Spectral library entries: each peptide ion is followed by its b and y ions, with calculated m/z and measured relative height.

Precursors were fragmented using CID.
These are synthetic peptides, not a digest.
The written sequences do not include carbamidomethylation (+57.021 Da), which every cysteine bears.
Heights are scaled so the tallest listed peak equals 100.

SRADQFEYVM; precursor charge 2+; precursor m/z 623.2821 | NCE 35
244.14 1 b2
249.13 8 y2
315.18 1 b3
353.17 1 b6^2
412.19 4 y3
430.20 3 b4
499.22 29 b8^2
541.23 6 y4
548.76 100 b9^2
558.26 4 b5
688.30 2 y5
705.33 3 b6
816.36 2 y6
834.37 12 b7
931.39 3 y7
997.44 23 b8
1002.42 2 y8
1096.51 14 b9

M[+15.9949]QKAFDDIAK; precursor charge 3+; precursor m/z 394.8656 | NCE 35
147.11 17 y1
166.12 4 y3^2
218.15 56 y2
238.12 5 b4^2
276.10 19 b2
281.15 19 y5^2
311.65 25 b5^2
331.23 62 y3
354.68 36 y6^2
369.17 33 b6^2
390.20 3 y7^2
404.20 25 b3
426.68 48 b7^2
446.26 83 y4
454.25 53 y8^2
475.23 24 b4
483.22 14 b8^2
518.28 34 y9^2
518.74 34 b9^2
561.29 100 y5
622.30 10 b5
708.36 25 y6
737.33 4 b6
779.39 11 y7
852.36 8 b7
907.49 1 y8
965.44 1 b8

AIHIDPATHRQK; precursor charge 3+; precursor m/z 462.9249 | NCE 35
138.09 1 y2^2
147.11 1 y1
185.13 1 b2
216.14 1 y3^2
218.14 1 b4^2
275.17 1 y2
275.65 1 b5^2
284.67 1 y4^2
322.19 8 b3
324.18 1 b6^2
335.19 2 y5^2
359.70 1 b7^2
370.71 1 y6^2
410.22 19 b8^2
419.24 100 y7^2
431.27 1 y3
435.27 2 b4
476.75 4 y8^2
478.75 1 b9^2
533.29 16 y9^2
550.30 33 b5
556.80 1 b10^2
568.33 2 y4
601.82 19 y10^2
620.83 1 b11^2
647.35 1 b6
658.37 1 y11^2
669.38 2 y5
718.39 1 b7
740.42 1 y6
819.44 1 b8
837.47 2 y7
952.50 1 y8
956.49 1 b9
1112.60 1 b10

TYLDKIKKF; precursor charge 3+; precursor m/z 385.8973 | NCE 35
166.09 1 y1
211.64 1 y3^2
265.12 9 b2
268.18 1 y4^2
294.18 1 y2
311.17 1 b5^2
332.23 6 y5^2
367.71 1 b6^2
378.20 1 b3
422.28 1 y3
431.76 1 b7^2
446.29 100 y7^2
493.23 1 b4
495.80 2 b8^2
527.82 10 y8^2
535.36 1 y4
621.32 1 b5
663.46 1 y5
734.41 1 b6
778.48 1 y6
862.50 1 b7

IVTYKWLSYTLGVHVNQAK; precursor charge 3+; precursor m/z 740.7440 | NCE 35
213.16 5 b2
218.15 1 y2
280.16 1 y5^2
303.19 1 b5^2
314.21 7 b3
346.21 3 y3
348.69 14 y6^2
396.23 1 b6^2
398.23 5 y7^2
426.74 16 y8^2
460.25 21 y4
477.27 4 b4
483.28 9 y9^2
496.28 2 b8^2
533.80 9 y10^2
559.32 28 y5
577.82 7 b9^2
605.37 13 b5
615.34 6 y11^2
628.34 12 b10^2
658.85 19 y12^2
684.88 8 b11^2
696.38 63 y6
713.39 24 b12^2
715.39 21 y13^2
791.45 11 b6
795.45 18 y7
808.43 83 y14^2
831.46 9 b14^2
852.47 55 y8
872.48 38 y15^2
880.99 14 b15^2
904.53 13 b7
954.01 30 y16^2
965.55 17 y9
991.56 8 b8
1004.54 100 y17^2
1037.56 21 b18^2
1066.60 11 y10
1154.62 7 b9
1229.66 3 y11
1255.67 5 b10
1316.70 4 y12
1368.76 3 b11
1425.78 3 b12
1429.78 1 y13
1524.85 5 b13
1760.97 1 b15